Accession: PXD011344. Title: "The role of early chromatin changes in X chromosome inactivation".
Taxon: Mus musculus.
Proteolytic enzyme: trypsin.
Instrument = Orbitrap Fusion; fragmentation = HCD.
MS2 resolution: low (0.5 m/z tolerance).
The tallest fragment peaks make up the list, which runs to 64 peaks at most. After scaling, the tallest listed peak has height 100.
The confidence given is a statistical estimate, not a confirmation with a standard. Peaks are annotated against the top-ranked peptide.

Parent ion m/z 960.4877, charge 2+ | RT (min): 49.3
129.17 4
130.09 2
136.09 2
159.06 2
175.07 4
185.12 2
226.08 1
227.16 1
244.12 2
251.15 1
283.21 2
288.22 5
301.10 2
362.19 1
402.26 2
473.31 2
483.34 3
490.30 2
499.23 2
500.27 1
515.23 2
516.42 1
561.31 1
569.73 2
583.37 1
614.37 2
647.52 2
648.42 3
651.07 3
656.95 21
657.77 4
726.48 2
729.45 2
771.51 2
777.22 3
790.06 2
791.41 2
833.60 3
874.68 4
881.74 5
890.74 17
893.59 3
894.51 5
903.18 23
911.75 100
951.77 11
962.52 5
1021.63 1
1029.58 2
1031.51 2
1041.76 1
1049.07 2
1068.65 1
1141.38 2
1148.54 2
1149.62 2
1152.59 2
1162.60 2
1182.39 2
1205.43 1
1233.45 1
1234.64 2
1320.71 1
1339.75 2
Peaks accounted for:
- 175.07: y1 +R
- 288.22: y2 +L
- 515.23: y9++
- 962.52: b9
- 790.06: y15-H3PO4++
- 483.34: b5-H3PO4
- 911.75: p-H3PO4++
- 951.77: p-H2O++
Matches:
1) SRGLS[+79.9663]PGRAGEELIELR	very likely, 85%
Formula: C77H135N26O29P
Error: -0.9 ppm
Bond coverage: 4 of 16
Source protein: MISP family member 3 (Misp3, A0A087WQ89)
Order not fixed by the main ion series: S1-R8, G10-E15